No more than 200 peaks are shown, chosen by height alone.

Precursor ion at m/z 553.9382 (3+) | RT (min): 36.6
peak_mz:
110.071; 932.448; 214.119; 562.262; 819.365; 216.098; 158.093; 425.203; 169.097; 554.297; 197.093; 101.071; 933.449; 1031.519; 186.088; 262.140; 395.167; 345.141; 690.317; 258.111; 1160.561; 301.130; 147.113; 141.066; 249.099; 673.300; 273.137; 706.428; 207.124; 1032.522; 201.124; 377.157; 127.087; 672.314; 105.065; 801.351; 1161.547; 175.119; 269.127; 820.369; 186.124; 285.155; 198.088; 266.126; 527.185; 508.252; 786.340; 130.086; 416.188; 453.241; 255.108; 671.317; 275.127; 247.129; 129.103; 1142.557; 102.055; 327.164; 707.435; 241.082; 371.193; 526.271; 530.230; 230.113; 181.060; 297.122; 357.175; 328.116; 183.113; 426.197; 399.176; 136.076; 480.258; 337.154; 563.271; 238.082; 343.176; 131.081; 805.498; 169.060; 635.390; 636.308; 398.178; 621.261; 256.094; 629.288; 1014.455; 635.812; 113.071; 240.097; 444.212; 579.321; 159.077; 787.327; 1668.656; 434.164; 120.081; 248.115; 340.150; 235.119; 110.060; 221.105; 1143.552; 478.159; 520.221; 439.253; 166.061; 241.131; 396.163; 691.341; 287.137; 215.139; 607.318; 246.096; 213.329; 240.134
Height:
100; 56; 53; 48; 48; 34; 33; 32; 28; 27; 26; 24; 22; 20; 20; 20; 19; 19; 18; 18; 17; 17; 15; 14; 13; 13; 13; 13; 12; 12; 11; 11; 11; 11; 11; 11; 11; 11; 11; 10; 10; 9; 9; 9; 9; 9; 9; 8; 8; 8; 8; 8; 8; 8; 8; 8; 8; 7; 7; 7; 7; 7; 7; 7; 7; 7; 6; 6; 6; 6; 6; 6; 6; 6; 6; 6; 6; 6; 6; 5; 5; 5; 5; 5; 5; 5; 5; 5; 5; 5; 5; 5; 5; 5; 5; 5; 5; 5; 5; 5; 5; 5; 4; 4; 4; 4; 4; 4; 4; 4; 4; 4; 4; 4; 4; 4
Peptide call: VNASQEVIEQHYDK
Certainty: 0.99
Mods: none
Calculated monoisotopic mass: 1658.7900 Da
Mass error: +1.7 ppm
Intensity explained: 65%
Backbone bonds with an ion: 11 of 13
Interpreted peaks: 101.07 Q immonium | 102.06 E immonium | 110.07 H immonium | 129.10 y1-H2O | 130.09 y1-NH3 | 131.08 internal AS-CO | 136.08 Y immonium | 141.07 internal AS-H2O | 147.11 y1 | 158.09 internal NA-CO | 159.08 internal AS | 186.09 internal NA | 186.12 a2 | 197.09 b2-NH3 | 198.09 internal SQ-H2O | 214.12 b2 | 216.10 internal SQ | 262.14 y2 | 266.13 internal QH | 269.13 internal ASQ-H2O | 273.14 internal HY-CO | 285.16 b3 | 287.14 internal ASQ | 301.13 internal HY | 337.15 y5-NH3 2+ | 345.14 internal SQE | 357.18 internal QEV | 371.19 internal IEQ | 377.16 internal EQH-H2O | 395.17 internal EQH | 425.20 y3 | 444.21 internal SQEV | 508.25 internal IEQH | 562.26 y4 | 629.29 b6 | 635.81 y10-H2O 2+ | 636.31 y10-H2O 2+ isotope | 672.31 y5-H2O | 673.30 y5-NH3 | 690.32 y5 | 801.35 y6-H2O | 819.37 y6 | 820.37 y6 isotope | 932.45 y7 | 933.45 y7 isotope | 1031.52 y8 | 1032.52 y8 isotope | 1142.56 y9-H2O | 1143.55 y9-H2O isotope | 1160.56 y9

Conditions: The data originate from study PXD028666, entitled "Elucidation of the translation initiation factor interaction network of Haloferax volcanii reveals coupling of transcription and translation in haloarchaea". Taxonomy: Haloferax volcanii. Enzymatic digestion was performed using trypsin. Instrument: LTQ Orbitrap Velos (fragmentation by HCD).